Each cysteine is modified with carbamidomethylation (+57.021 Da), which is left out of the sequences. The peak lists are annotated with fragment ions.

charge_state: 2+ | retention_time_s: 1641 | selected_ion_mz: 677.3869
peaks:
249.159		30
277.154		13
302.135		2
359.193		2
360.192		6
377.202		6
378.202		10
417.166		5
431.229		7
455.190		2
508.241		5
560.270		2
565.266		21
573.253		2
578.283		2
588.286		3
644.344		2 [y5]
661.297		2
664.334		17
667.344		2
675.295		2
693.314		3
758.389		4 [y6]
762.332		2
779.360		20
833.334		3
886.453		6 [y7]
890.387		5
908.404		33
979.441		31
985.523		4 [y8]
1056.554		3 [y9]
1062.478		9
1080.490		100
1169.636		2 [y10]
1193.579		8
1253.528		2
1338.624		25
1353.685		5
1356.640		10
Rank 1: IALAVQNNQNLR
Confidence: 0.90
Molecular formula: C57H100N20O18; Theoretical neutral mass: 1352.7524 Da; Bonds covered: 6 of 11; Protein match: Cobalt-zinc-cadmium resistance protein CzcA (SAMN05444388_1253, A0A1M6Y2J2); Protein positions: 1076-1087; Species: Flavobacterium johnsoniae

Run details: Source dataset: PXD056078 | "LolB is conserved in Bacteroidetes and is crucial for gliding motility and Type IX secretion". The sample material stems from Flavobacterium johnsoniae. Digestion was done with trypsin. Spectra were acquired on timsTOF Pro.